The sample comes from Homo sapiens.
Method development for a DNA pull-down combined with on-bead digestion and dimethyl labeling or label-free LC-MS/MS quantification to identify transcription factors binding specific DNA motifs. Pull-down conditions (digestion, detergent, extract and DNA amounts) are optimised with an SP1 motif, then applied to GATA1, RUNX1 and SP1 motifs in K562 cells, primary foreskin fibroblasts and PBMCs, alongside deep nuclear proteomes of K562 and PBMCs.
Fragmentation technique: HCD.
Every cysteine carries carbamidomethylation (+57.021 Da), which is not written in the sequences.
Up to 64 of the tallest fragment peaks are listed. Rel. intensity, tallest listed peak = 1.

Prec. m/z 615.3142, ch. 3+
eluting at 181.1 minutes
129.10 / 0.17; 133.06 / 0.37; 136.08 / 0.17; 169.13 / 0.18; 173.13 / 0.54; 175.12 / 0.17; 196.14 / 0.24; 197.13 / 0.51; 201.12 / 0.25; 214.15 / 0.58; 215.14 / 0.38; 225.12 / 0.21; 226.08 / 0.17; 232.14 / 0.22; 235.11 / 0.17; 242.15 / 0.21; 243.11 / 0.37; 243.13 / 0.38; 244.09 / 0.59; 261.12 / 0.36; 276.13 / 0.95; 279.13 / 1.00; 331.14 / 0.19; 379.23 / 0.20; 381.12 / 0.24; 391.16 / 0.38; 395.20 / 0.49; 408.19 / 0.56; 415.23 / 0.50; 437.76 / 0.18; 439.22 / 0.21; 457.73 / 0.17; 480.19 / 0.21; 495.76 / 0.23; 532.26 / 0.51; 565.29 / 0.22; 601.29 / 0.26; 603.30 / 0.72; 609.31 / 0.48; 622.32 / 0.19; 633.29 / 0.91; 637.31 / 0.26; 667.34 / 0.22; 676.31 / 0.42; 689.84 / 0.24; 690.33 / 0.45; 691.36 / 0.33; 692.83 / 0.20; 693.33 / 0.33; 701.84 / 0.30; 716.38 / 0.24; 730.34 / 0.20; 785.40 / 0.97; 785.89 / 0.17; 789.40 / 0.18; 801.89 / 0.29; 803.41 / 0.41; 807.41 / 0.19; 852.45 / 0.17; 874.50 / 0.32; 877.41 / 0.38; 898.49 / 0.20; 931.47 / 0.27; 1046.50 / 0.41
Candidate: QLSIENLDQSLAHYGR, firm
Modifications: none | Chemical formula: C79H126N24O27 | Intensity explained: 35% | From protein: Proto-oncogene vav (VAV1, P15498) | Observed mass: 1842.921 Da | Residues the ladder does not order: Q1-L2, S3-I4, N6-L7
Ion assignments: imm(Y) = 136.08, y1 = 175.12, a2 = 214.15, b2-NH3 = 225.12, y2 = 232.14, b2 = 242.15, y3 = 395.20, y8-NH3(2+) = 457.73, y4 = 532.26, y5 = 603.30, p-H2O(3+) = 609.31, y11(2+) = 637.31, b6-H2O = 667.34, y12-H2O(2+) = 692.83, y12-NH3(2+) = 693.33, y12(2+) = 701.84, y6 = 716.38, y7-H2O = 785.40, y14(2+) = 801.89, y7 = 803.41, y8 = 931.47, y9 = 1046.50